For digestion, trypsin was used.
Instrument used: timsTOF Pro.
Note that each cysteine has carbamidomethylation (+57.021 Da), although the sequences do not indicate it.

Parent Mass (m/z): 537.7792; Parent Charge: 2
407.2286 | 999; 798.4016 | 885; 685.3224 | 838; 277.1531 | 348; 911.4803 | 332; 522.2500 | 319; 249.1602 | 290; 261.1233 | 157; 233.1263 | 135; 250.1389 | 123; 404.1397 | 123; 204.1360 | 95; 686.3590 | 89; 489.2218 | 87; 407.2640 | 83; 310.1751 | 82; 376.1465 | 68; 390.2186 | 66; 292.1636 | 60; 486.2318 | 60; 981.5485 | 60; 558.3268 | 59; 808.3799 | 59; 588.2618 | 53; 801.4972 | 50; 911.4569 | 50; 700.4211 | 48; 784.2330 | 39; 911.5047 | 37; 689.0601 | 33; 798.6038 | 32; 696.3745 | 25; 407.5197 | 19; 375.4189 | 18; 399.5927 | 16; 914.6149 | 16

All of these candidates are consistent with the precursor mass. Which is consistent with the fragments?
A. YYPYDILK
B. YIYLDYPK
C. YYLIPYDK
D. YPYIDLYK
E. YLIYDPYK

E, that is, YLIYDPYK.

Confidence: 99%
Ion assignments: [(310.1751, "y2 +YK"), (407.2286, "y3 +P"), (522.2500, "y4 +D"), (685.3224, "y5 +Y"), (798.4016, "y6 +I"), (911.4803, "y7 +L"), (277.1531, "b2 +YL"), (292.1636, "y2-H2O"), (249.1602, "a2"), (233.1263, "int PY-CO"), (261.1233, "int PY"), (376.1465, "int YDP")]